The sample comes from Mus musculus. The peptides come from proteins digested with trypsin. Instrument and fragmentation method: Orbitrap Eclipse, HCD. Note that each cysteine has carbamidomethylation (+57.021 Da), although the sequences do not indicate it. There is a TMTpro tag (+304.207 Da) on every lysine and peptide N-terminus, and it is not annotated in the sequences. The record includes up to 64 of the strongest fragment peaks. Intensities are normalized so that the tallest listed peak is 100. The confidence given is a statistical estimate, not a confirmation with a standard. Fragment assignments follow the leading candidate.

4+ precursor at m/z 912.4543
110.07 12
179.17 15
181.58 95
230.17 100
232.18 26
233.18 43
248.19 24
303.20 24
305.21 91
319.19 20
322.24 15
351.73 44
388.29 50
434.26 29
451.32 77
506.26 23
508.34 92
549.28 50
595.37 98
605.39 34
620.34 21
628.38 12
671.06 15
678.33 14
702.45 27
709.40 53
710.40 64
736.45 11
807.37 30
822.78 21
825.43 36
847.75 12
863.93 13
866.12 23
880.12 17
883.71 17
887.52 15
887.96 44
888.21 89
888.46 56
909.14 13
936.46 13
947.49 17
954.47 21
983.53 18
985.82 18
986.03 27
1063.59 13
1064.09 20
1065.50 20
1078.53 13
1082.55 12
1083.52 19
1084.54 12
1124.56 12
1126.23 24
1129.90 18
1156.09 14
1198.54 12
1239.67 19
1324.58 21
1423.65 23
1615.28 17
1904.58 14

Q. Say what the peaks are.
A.
451.32 → y_1
508.34 → y_2
595.37 → y_3
710.40 → y_4
825.43 → y_5
954.47 → y_6
1083.52 → y_7
1198.54 → y_8
947.49 → y_17^3
434.26 → b_1
549.28 → b_2
678.33 → b_3
807.37 → b_4
1239.67 → b_5
620.34 → b_5^2
671.06 → b_9^3
1063.59 → b_10^2
709.40 → b_10^3
936.46 → y_6-H2O
1065.50 → y_7-H2O
1324.58 → y_10-H3PO4
1423.65 → y_11-H3PO4
887.96 → p-H3PO4^4
887.52 → int. PKIED
305.21 → intact tag
888.21 → p-H3PO4^4 M+1
888.46 → p-H3PO4^4 M+2
1064.09 → b_10^2 M+1

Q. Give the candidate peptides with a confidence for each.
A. EDEEKPKIEDVGS[Phospho]DEEDDSGK (99%)

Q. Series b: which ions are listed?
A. b1, b2, b3, b4, b5, b9 and b10.

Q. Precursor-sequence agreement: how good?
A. Theory gives m/z 912.4555; the error is then -1.3 ppm.

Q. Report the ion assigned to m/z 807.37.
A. The peak at m/z 807.37 comes from b_4, that is, the first 4 residues (EDEE), charge 1+.

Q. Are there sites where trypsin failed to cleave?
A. missed=1; after K7.